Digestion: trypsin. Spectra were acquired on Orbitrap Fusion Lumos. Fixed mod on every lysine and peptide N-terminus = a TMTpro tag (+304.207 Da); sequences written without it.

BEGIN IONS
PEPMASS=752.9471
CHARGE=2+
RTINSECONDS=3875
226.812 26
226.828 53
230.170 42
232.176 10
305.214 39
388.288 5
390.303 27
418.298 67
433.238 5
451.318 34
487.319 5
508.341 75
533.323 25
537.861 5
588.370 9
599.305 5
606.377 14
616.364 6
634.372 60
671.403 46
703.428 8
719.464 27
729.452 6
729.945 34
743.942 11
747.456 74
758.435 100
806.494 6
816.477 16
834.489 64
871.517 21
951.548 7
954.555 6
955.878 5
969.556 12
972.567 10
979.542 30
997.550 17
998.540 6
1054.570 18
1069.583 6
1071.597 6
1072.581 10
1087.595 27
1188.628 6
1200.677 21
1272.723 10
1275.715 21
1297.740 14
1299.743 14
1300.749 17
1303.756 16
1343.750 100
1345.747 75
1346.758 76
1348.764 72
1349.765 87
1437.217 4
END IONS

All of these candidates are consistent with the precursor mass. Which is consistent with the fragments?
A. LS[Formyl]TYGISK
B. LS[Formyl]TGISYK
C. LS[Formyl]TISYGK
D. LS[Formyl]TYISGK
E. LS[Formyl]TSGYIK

C
Matched b and y ions per candidate: 8 for A, 8 for B, 14 for C, 10 for D and 8 for E.

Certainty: 90%
Marked peaks:
* 451.318 = y1
* 508.341 = y2
* 671.403 = y3
* 758.435 = y4
* 871.517 = y5
* 972.567 = y6
* 1087.595 = y7
* 418.298 = b1
* 533.323 = b2
* 634.372 = b3
* 747.456 = b4
* 834.489 = b5
* 997.550 = b6
* 1054.570 = b7
* 954.555 = y6-H2O
* 1069.583 = y7-H2O
* 616.364 = b3-H2O
* 729.452 = b4-H2O
* 816.477 = b5-H2O
* 979.542 = b6-H2O
* 390.303 = a1
* 606.377 = a3
* 719.464 = a4
* 806.494 = a5
* 969.556 = a6
* 743.942 = precursor-H2O²⁺
* 305.214 = whole tag